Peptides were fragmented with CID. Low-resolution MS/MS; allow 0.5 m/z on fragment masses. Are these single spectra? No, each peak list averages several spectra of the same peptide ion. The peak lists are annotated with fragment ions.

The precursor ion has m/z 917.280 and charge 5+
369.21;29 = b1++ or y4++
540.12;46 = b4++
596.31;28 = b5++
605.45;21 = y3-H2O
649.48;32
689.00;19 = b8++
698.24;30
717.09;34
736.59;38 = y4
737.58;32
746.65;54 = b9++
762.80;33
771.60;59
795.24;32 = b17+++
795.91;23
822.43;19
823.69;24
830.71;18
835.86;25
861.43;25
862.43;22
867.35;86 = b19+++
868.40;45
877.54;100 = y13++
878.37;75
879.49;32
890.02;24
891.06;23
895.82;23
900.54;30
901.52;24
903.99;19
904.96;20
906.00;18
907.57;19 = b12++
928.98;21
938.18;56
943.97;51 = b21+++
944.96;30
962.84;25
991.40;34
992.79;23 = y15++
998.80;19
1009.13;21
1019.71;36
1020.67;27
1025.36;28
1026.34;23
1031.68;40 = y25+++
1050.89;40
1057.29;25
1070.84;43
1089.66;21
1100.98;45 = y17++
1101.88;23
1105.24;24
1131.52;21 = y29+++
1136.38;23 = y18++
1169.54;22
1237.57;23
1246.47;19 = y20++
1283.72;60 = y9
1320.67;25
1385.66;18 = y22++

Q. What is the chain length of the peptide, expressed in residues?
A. The peptide is 34 residues long.

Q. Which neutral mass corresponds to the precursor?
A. Using (m/z − 1.00728) × 5, the mass is 4581.364 Da.

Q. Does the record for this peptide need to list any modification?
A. Yes - an iTRAQ 8-plex tag on the N-terminus, an iTRAQ 8-plex tag on K1 and an iTRAQ 8-plex tag on K34.

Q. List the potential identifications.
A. (itraq8)-K(itraq8)PEDIGAGDQGHMFGYATDETPELMPLTHVLATK(itraq8) (prob. 99%)